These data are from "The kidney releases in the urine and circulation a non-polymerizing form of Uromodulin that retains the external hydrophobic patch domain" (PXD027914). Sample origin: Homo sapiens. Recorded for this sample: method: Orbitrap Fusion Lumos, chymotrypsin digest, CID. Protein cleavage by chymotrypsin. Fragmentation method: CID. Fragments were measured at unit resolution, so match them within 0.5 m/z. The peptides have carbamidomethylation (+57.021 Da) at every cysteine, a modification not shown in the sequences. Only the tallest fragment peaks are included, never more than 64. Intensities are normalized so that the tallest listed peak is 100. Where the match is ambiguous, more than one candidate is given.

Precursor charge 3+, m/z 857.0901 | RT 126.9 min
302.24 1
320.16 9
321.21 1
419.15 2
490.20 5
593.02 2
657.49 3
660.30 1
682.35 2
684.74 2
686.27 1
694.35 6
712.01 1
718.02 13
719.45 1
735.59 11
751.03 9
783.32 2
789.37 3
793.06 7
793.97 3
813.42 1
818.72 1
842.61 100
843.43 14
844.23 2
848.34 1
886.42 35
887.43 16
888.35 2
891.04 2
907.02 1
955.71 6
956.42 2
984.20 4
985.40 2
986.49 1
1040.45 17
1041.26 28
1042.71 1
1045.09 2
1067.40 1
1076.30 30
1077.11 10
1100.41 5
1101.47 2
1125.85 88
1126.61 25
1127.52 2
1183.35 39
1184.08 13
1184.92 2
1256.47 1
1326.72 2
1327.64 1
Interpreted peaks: 842.61 [b15^2] | 1125.85 [b21^2] | 1183.35 [b22^2] | 886.42 [y8] | 1076.30 [b20^2] | 1040.45 [b19^2] | 887.43 [y8 isotope] | 718.02 [b20^3] | 735.59 [b13^2] | 320.16 [y2] | 751.03 [b21^3] | 793.06 [b14^2] | 955.71 [b17^2] | 694.35 [b19^3] | 490.20 [y4] | 1100.41 [y10] | 984.20 [b18^2] | 657.49 [b11^2] | 789.37 [y7] | 1101.47 [y10 isotope]
Sequence: DGSQRERLIEEGVDVPEGLAVDW
Confidence in the match: very high, 99%
Mods: none; Formula: C110H173N31O40; Error: +1.1 ppm; Explained intensity: 74%; Bond coverage: 11 of 22; From protein: Pro-epidermal growth factor (EGF, P01133); Residues: 542-564; Termini: one end was not made by the enzyme; Residues the ladder does not order: D1-E11, G12-V13